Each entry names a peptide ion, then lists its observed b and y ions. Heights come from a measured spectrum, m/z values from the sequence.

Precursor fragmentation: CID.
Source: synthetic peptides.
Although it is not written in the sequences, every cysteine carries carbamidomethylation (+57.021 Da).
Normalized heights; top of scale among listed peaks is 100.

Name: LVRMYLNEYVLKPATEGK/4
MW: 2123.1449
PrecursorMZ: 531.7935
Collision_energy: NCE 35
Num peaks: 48
185.1341 6 b3 2+
204.1343 5 y2
213.1598 4 b2
244.1413 2 y7 3+
253.1345 1 y5 2+
301.6609 10 y6 2+
314.8588 2 y9 3+
332.1860 6 b5 2+
333.1768 2 y3
365.7083 7 y7 2+
369.2609 8 b3
388.7280 16 b6 2+
412.2274 2 y11 3+
422.2504 22 y8 2+
434.2245 2 y4
445.7495 10 b7 2+
450.2418 15 y12 3+
471.7846 44 y9 2+
487.9364 20 y13 3+
500.3014 9 b4
505.2617 7 y5
508.2865 6 b12 3+
510.2708 27 b8 2+
542.2909 2 y14 3+
553.3162 57 y10 2+
564.3165 2 b14 3+
585.9711 3 y15 3+
591.8024 12 b9 2+
597.9990 2 b15 3+
602.3144 26 y6
617.8375 48 y11 2+
638.0048 63 y16 3+
641.3367 13 b10 2+
660.0204 4 b17 3+
663.3647 19 b5
671.0275 24 y17 3+
674.8590 100 y12 2+
697.8787 7 b11 2+
730.4094 4 y7
731.4010 20 y13 2+
761.9261 3 b12 2+
776.4487 14 b6
812.9327 3 y14 2+
843.4935 2 y8
878.4529 1 y15 2+
890.4917 4 b7
1019.5342 4 b8
1182.5975 1 b9

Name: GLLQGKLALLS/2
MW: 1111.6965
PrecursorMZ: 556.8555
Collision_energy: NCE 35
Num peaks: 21
219.1339 11 y2
284.1969 6 b3
299.1896 1 b6 2+
332.2180 4 y3
403.2551 1 y4
412.2554 8 b4
415.2607 2 y8 2+
447.7922 21 b9 2+
469.2769 2 b5
471.8028 21 y9 2+
504.3342 100 b10 2+
516.3392 2 y5
597.3719 8 b6
644.4341 2 y6
701.4556 16 y7
710.4559 7 b7
781.4930 15 b8
829.5142 9 y8
894.5771 43 b9
942.5983 1 y9
1007.6612 2 b10

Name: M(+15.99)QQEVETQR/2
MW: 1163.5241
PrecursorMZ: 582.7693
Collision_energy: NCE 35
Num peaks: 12
175.1190 5 y1
267.1375 3 y4 2+
276.1013 23 b2
303.1775 8 y2
404.1598 58 b3
533.2025 100 b4
632.3362 63 y5
761.3134 67 b6
862.3611 4 b7
889.4374 65 y7
990.4197 3 b8
1017.4960 3 y8

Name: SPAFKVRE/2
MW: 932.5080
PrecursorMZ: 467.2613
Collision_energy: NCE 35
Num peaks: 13
185.0921 18 b2
256.1292 26 b3
266.1499 5 b5 2+
304.1616 13 y2
339.7003 11 y5 2+
375.2189 87 y6 2+
393.7347 42 b7 2+
403.1976 98 b4
423.7452 79 y7 2+
531.2925 67 b5
630.3610 5 b6
678.3933 100 y5
749.4304 40 y6

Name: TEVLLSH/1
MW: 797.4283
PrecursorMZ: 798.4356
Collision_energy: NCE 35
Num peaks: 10
231.0975 8 b2
243.1088 50 y2
330.1660 54 b3
356.1928 71 y3
443.2500 67 b4
469.2769 53 y4
556.3341 64 b5
568.3453 100 y5
643.3661 72 b6
697.3879 2 y6

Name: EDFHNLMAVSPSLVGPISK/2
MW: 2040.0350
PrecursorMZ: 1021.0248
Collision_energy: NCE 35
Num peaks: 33
347.2289 2 y3
444.2816 6 y4
492.7899 1 y10 2+
501.3031 16 y5
529.2042 5 b4
600.3715 9 y6
643.2471 4 b5
664.8006 2 b12 2+
713.4556 5 y7
721.3427 4 b13 2+
756.3311 18 b6
770.8768 2 b14 2+
825.4558 12 y16 2+
887.3716 20 b7
897.5404 100 y9
898.9900 42 y17 2+
904.4560 3 b17 2+
947.9720 4 b18 2+
956.5035 5 y18 2+
958.4088 24 b8
984.5724 71 y10
1057.4772 28 b9
1083.6409 21 y11
1144.5092 45 b10
1154.6780 32 y12
1285.7184 23 y13
1398.8025 13 y14
1441.6780 3 b13
1512.8455 12 y15
1540.7465 14 b14
1597.7679 4 b15
1807.9048 1 b17
1894.9368 1 b18

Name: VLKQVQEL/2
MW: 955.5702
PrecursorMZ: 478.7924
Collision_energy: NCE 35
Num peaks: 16
213.1598 28 b2
261.1445 15 y2
341.2547 6 b3
348.7238 5 b6 2+
372.7162 9 y6 2+
389.2031 23 y3
413.2451 65 b7 2+
429.2582 3 y7 2+
469.3133 38 b4
488.2715 5 y4
568.3817 36 b5
616.3301 23 y5
696.4403 58 b6
744.4250 100 y6
825.4828 20 b7
857.5091 8 y7

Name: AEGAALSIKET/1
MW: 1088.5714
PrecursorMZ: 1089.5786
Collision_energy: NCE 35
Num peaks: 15
329.1456 1 b4
377.2031 4 y3
400.1827 2 b5
490.2871 4 y4
513.2667 6 b6
577.3192 11 y5
600.2988 6 b7
690.4033 6 y6
713.3828 11 b8
761.4404 6 y7
832.4775 2 y8
841.4778 9 b9
889.4989 19 y9
970.5204 100 b10
1018.5415 1 y10

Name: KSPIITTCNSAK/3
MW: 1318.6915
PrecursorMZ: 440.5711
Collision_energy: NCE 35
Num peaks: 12
270.1812 12 b5 2+
320.7050 38 b6 2+
340.6552 38 y6 2+
391.1791 100 y7 2+
419.2249 12 y4
426.2711 38 b4
539.3552 62 b5
579.2555 62 y5
587.3002 25 b11 2+
640.4028 12 b6
680.3032 50 y6
781.3509 38 y7

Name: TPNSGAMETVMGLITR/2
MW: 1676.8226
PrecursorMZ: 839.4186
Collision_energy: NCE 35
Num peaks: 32
276.1666 7 y2
313.1506 3 b3
389.2507 21 y3
400.1827 8 b4
457.2041 14 b5
502.3347 10 y4
510.2813 18 y9 2+
528.2413 12 b6
559.3562 67 y5
575.8016 6 y10 2+
611.3201 6 y11 2+
639.8309 7 y12 2+
659.2817 15 b7
683.3469 10 y13 2+
690.3967 74 y6
740.3683 17 y14 2+
788.3243 43 b8
789.4651 58 y7
889.3720 7 b9
890.5128 75 y8
988.4404 11 b10
1019.5554 75 y9
1119.4810 14 b11
1150.5958 100 y10
1176.5023 4 b12
1221.6329 28 y11
1278.6544 43 y12
1289.5864 10 b13
1365.6865 32 y13
1402.6705 8 b14
1479.7294 14 y14
1503.7181 8 b15